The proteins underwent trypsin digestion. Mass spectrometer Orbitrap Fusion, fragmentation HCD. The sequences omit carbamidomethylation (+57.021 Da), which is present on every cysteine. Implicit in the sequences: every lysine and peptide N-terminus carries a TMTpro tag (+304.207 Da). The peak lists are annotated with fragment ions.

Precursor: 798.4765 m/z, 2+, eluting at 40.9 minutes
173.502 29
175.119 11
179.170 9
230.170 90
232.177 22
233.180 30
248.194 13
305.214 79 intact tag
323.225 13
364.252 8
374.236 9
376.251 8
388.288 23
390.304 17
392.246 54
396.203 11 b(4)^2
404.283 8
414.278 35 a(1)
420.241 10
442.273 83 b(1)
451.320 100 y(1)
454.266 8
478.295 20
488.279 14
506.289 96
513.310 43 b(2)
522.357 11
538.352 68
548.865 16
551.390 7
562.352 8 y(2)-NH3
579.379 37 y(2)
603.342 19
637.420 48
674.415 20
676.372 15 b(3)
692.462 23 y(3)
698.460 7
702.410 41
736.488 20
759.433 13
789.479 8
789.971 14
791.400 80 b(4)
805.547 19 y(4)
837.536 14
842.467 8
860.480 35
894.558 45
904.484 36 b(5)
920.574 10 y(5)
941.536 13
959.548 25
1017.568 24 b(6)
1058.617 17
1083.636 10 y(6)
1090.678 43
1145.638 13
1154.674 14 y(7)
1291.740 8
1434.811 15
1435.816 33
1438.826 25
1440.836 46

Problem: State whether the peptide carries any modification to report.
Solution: Negative.

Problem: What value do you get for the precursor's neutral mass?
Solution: Neutral mass: 1594.938 Da; formula: (m/z − 1.00728) × 2.

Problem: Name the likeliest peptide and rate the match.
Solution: HAYDLIQK, probability 99%